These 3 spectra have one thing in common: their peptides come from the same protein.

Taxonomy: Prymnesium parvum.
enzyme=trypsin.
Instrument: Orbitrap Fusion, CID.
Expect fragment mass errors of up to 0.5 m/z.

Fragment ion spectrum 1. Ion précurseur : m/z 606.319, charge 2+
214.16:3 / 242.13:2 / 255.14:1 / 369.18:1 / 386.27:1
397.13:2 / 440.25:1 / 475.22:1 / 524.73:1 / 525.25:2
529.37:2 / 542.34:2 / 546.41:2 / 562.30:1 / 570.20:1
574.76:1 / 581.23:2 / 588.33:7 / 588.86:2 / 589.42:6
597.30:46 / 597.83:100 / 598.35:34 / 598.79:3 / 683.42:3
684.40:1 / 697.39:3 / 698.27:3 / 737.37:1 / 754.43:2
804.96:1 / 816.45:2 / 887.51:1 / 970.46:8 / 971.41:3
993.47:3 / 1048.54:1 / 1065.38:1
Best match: QISEAHAGSAIK
How sure: confident
Fragment annotation: {"214.16": "a2", "542.34": "y11(2+)", "597.30": "prec-18(2+)", "683.42": "y7", "684.40": "y7 isotope", "754.43": "y8", "970.46": "y10", "971.41": "y10 isotope"}

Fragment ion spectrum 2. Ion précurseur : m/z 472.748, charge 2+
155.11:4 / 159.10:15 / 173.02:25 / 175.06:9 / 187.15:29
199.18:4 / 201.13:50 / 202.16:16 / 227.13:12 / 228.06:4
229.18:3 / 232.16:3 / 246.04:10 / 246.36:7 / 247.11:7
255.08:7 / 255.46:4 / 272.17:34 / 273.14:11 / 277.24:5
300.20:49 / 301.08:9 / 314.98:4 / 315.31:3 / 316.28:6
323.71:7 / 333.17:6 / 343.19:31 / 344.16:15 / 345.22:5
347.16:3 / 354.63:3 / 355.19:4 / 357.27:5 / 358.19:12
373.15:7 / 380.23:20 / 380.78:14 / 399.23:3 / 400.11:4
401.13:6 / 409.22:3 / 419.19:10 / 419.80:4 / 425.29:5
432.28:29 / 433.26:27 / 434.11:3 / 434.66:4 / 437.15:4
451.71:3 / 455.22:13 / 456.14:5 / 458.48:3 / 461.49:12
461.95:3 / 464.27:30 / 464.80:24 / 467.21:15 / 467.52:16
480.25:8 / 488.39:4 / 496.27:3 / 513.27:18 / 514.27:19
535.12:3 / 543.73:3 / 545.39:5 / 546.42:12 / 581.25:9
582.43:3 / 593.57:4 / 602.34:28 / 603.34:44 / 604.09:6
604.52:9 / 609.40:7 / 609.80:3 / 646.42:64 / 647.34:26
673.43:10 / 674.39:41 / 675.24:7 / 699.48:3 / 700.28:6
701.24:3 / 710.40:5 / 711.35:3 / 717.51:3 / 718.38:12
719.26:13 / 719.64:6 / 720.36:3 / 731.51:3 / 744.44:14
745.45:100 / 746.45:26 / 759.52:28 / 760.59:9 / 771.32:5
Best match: AEAAGLWAR
How sure: confident
Fragment annotation: {"159.10": "immonium W", "173.02": "a2", "175.06": "y1", "201.13": "b2", "246.04": "y2", "272.17": "b3", "343.19": "b4", "432.28": "y3", "513.27": "b6", "545.39": "y4", "602.34": "y5", "673.43": "y6", "744.44": "y7"}

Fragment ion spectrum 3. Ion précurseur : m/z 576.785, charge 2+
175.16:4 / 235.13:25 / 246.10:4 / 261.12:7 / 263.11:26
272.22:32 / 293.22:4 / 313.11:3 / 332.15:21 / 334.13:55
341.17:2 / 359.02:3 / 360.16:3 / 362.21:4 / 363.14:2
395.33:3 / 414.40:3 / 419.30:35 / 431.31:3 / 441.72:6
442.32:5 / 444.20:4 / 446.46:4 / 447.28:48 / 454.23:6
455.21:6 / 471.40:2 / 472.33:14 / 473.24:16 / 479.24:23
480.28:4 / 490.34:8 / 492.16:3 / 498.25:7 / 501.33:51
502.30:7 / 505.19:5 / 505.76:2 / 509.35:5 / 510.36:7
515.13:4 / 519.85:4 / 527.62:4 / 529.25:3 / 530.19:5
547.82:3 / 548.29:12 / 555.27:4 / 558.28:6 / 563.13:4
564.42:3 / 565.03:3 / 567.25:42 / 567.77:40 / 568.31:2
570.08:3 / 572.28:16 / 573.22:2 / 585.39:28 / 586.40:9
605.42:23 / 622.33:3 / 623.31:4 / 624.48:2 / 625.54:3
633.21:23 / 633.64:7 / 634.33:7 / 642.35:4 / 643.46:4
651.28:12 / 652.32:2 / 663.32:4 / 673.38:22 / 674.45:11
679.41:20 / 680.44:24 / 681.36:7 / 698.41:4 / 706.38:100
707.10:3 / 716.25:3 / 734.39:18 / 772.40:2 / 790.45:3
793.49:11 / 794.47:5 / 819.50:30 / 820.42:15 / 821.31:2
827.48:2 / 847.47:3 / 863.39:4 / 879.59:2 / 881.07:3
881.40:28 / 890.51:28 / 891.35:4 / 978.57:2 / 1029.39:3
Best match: DFAITDAFPR
How sure: confident
Fragment annotation: {"175.16": "y1", "235.13": "a2", "263.11": "b2", "272.22": "y2", "334.13": "b3", "419.30": "y3", "447.28": "b4", "472.33": "y4-18", "473.24": "y4-17", "490.34": "y4", "548.29": "b5", "567.77": "prec-18(2+)", "605.42": "y5", "663.32": "b6", "706.38": "y6", "734.39": "b7", "819.50": "y7", "820.42": "y7 isotope", "863.39": "b8-18", "881.40": "b8", "890.51": "y8", "891.35": "y8 isotope", "978.57": "b9"}

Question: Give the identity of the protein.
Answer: Uncharacterized protein (AB1Y20_016997, A0AB34I833).

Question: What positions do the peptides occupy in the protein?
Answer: QISEAHAGSAIK (161-172), AEAAGLWAR (351-359), DFAITDAFPR (435-444).

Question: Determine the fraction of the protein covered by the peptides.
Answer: 31 of 872 amino acid residues (4%).